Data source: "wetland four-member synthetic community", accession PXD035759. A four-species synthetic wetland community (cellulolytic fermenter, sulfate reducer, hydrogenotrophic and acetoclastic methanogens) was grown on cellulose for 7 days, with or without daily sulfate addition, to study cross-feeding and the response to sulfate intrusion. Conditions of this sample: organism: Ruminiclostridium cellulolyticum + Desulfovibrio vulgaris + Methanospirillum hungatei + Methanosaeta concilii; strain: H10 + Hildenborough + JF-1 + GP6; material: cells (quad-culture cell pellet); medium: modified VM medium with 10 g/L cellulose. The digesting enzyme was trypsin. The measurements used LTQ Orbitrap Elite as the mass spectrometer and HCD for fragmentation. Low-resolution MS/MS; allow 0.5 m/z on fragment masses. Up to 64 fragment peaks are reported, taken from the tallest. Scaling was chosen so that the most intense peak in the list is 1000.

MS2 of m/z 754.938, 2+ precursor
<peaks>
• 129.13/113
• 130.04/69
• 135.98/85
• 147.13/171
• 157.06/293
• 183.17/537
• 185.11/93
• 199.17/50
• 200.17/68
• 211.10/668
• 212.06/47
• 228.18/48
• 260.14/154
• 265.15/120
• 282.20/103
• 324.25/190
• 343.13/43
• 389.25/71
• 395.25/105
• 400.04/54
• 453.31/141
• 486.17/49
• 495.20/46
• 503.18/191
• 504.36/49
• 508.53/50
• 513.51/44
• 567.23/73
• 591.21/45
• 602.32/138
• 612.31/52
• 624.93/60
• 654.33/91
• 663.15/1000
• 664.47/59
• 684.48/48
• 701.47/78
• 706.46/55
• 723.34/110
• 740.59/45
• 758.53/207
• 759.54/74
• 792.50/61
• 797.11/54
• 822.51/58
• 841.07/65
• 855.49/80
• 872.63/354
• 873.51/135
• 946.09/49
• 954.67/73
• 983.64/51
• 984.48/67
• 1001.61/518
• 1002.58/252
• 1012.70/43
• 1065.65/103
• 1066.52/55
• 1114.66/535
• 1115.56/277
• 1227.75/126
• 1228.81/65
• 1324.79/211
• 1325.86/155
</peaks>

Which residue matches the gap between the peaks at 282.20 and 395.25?
The gap comes to 113.05. The residue that fits is leucine or isoleucine (L/I), residue mass 113.08.

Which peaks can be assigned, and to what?
129.13 -> y1-18, 147.13 -> y1, 157.06 -> a2, 185.11 -> b2, 260.14 -> y2, 265.15 -> b3-17, 282.20 -> b3, 389.25 -> y3, 395.25 -> b4, 503.18 -> y4, 504.36 -> y4 M+1, 508.53 -> b5, 602.32 -> y5, 663.15 -> y12^2, 684.48 -> y6-17, 701.47 -> y6, 740.59 -> y7-18, 758.53 -> y7, 759.54 -> y7 M+1, 855.49 -> y8-17, 872.63 -> y8, 873.51 -> y8 M+1, 983.64 -> y9-18, 984.48 -> y9-17, 1001.61 -> y9, 1002.58 -> y9 M+1, 1114.66 -> y10, 1115.56 -> y10 M+1, 1227.75 -> y11, 1228.81 -> y11 M+1, 1324.79 -> y12, 1325.86 -> y12 M+1

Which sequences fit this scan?
AIPLIENGVVNEIK - near certain, 99%

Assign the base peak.
Peak m/z 663.15 -> y12^2: the last 12 residues (PLIENGVVNEIK), charge 2+.

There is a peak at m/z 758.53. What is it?
The signal at m/z 758.53 is annotated y7: the last 7 residues (GVVNEIK), charge 1+.

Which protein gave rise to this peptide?
Phosphate acyltransferase (plsX, B8I7Q4, Ruminiclostridium cellulolyticum), residues 313 to 326.

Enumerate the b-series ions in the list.
b2, b3, b4 and b5.